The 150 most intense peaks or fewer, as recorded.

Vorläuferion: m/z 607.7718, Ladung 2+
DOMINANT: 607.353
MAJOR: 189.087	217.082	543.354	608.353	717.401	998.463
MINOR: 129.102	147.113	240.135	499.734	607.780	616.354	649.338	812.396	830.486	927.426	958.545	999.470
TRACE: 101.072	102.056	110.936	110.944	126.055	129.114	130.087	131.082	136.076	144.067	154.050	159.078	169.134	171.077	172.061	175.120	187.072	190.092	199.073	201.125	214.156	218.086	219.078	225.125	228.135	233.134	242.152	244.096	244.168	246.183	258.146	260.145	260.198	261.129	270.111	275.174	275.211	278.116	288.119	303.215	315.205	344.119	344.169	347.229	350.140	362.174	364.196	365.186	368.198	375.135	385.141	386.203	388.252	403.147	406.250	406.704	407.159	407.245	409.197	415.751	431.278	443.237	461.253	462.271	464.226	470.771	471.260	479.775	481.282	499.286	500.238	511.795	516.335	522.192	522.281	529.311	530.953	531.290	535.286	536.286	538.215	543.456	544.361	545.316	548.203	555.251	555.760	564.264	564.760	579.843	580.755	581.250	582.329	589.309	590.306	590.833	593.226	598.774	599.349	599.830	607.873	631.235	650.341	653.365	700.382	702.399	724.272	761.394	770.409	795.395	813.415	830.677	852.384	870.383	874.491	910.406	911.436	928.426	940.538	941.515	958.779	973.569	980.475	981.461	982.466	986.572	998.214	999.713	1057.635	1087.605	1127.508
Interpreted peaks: 147.113 (y1 +K); 275.211 (y2 +K); 406.250 (y3 +M); 535.286 (y4 +E); 649.338 (y5 +N); 812.396 (y6 +Y); 406.704 (y6²⁺); 927.426 (y7 +D); 998.463 (y8 +A); 499.734 (y8²⁺); 1127.508 (y9 +E); 564.264 (y9²⁺); 217.082 (b2 +SE); 288.119 (b3 +A); 403.147 (b4 +D); 129.102 (y1-H2O); 130.087 (y1-NH3); 910.406 (y7-NH3); 555.251 (y9-H2O²⁺); 199.073 (b2-H2O); 270.111 (b3-H2O); 385.141 (b4-H2O); 548.203 (b5-H2O); 189.087 (a2); 598.774 (prec-H2O²⁺); 159.078 (int AD-CO); 187.072 (int AD); 244.096 (int NE); 260.145 (int MK); 278.116 (int YN); 375.135 (int NEM); 407.159 (int YNE); 102.056 (imm. E); 136.076 (imm. Y); 190.092 (a2 iso1); 218.086 (b2 iso1); 500.238 (y8²⁺ iso1); 536.286 (y4 iso1); 564.760 (y9²⁺ iso1); 650.341 (y5 iso1); 928.426 (y7 iso1); 999.470 (y8 iso1)
Ranking: {"SEADYNEMKK": 0.99}
Modifications: none
Theoretical neutral mass: 1213.5285 Da
Mass error: +0.4 ppm
Share of listed intensity explained: 37%
Cleavages seen: 9 of 9
Protein's organism: Methanococcus maripaludis
Measured neutral mass: 1213.529 Da

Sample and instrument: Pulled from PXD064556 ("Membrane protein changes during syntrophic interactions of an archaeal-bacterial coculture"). Organisms in this study: Nitratidesulfovibrio vulgaris str. Hildenborough and Methanococcus maripaludis S2. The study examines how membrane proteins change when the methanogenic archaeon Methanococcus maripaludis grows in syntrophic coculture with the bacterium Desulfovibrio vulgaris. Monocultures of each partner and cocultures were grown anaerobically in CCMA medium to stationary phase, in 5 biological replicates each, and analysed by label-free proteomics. Recorded for this sample: treatment: monoculture; material: whole cells; medium: CCMA medium, anaerobic, 37 °C; time: stationary phase. Proteins were proteolysed with trypsin. The measurements used Orbitrap Exploris 480 as the mass spectrometer and HCD for fragmentation.